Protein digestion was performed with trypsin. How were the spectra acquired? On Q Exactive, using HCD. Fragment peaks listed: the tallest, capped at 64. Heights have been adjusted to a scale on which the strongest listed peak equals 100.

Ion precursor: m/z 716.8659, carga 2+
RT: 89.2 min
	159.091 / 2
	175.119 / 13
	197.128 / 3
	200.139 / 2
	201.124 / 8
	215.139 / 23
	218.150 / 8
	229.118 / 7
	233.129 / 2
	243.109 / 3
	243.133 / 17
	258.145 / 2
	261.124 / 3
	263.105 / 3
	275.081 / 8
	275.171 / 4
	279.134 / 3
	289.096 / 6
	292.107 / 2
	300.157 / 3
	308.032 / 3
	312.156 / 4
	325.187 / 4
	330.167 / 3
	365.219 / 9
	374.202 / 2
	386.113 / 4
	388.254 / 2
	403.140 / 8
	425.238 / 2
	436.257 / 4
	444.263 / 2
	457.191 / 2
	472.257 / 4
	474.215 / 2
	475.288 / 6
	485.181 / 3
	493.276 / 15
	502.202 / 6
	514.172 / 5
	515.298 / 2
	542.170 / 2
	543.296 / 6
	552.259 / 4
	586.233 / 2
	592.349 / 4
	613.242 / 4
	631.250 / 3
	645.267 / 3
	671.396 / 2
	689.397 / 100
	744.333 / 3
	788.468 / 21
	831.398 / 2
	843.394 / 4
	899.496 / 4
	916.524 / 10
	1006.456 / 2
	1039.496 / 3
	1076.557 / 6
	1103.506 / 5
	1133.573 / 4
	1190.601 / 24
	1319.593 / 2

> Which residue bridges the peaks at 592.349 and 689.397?
Observed 97.048, residue mass 97.053, matched to proline (P).

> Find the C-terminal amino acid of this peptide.
Residue: lysine (K).

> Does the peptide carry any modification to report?
Yes, it carries carbamidomethylation on C5.

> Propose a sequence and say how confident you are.
LEGGC[Carbamidomethyl]QVPVGAFAK, probability 99%

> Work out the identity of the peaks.
- 197.128: internal-VP
- 200.139: y2-H2O
- 201.124: y2-NH3
- 215.139: a2
- 218.150: y2
- 243.133: b2
- 275.081: internal-GGC[Carbamidomethyl]
- 289.096: internal-C[Carbamidomethyl]Q
- 300.157: b3
- 325.187: internal-QVP
- 365.219: y3
- 403.140: internal-GGC[Carbamidomethyl]Q
- 436.257: y4
- 472.257: internal-PVGAF
- 493.276: y5
- 543.296: internal-PVGAFA
- 592.349: y6
- 645.267: b6
- 689.397: y7
- 744.333: b7
- 788.468: y8
- 899.496: y9-NH3
- 916.524: y9
- 1076.557: y10
- 1133.573: y11
- 1190.601: y12